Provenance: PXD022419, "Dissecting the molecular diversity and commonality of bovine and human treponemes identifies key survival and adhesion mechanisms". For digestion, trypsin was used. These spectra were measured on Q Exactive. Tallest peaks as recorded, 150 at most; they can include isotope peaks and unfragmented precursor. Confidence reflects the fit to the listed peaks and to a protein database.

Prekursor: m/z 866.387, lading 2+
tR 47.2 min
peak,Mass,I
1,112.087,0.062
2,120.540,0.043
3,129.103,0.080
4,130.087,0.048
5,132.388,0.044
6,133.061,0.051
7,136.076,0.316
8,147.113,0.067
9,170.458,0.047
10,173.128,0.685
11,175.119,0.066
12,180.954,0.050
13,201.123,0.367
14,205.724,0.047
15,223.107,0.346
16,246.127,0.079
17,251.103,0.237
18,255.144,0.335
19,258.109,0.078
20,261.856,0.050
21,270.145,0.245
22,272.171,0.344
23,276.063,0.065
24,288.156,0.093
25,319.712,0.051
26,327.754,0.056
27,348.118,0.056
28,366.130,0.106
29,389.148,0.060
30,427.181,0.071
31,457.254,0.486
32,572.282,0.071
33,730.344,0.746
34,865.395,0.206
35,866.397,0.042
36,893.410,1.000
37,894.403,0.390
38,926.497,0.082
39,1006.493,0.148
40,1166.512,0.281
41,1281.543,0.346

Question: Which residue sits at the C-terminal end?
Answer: The residue is arginine (R).

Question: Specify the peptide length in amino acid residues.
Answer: 15 residues.

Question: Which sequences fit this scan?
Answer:
- SLSYDC[+57.0215]IYGTDANPR - very high, 99%

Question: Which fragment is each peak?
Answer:
175.119: y1
272.171: y2
457.254: y4
572.282: y5
730.344: y7
893.410: y8
1006.493: y9
1166.512: y10
1281.543: y11
201.123: b2
288.156: b3
255.144: y2-NH3
270.145: b3-H2O
173.128: a2
223.107: internal SY-CO
251.103: internal SY
276.063: internal DC[+57.0215]
348.118: internal SYD-H2O
366.130: internal SYD
389.148: internal DC[+57.0215]I
112.087: immonium R-NH3
136.076: immonium Y

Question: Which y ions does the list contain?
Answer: y1, y2, y4, y5, y7, y8, y9, y10 and y11.